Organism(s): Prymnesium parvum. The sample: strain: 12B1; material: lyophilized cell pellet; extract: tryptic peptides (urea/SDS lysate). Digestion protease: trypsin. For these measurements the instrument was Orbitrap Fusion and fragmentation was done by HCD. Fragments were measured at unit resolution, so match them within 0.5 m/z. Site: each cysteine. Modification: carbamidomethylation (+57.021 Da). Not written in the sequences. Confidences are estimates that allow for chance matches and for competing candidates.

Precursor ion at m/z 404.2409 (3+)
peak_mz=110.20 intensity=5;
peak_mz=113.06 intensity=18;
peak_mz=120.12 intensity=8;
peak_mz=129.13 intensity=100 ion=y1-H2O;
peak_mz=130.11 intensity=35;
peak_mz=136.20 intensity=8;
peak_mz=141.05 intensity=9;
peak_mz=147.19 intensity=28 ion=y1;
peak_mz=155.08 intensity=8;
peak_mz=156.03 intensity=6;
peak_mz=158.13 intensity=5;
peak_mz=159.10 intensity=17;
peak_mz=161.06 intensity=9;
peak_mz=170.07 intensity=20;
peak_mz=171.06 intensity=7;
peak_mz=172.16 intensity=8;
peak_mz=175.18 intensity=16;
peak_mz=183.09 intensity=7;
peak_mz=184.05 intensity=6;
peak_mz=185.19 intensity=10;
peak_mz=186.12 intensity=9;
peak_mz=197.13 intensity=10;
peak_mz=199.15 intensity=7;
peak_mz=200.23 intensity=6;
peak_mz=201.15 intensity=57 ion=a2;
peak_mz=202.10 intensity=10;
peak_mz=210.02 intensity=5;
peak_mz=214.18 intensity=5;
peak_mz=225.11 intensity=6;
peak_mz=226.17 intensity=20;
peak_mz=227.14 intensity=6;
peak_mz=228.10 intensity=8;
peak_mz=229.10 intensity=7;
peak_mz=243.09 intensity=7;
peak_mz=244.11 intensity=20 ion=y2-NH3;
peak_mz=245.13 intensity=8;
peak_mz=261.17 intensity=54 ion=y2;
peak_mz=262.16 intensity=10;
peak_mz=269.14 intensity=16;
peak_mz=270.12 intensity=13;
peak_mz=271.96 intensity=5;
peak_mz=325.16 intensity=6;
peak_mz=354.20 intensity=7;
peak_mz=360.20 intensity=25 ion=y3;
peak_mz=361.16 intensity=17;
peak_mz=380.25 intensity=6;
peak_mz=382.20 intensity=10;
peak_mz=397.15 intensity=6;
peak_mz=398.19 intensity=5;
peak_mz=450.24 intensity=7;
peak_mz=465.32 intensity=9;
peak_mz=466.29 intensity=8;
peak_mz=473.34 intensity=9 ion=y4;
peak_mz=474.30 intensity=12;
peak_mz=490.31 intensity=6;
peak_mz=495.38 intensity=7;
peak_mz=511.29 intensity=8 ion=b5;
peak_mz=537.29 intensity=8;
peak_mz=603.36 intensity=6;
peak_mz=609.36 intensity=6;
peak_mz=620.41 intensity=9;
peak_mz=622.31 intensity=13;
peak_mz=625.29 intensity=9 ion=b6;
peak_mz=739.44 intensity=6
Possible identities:
#1 DLKPGNLLVNK | 0.99
Chemical formula: C54H95N15O16; Theoretical neutral mass: 1209.7081 Da; Intensity explained: 38%; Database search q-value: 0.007; Measured neutral mass: 1209.701 Da; Stretches of unproven order: D1-G5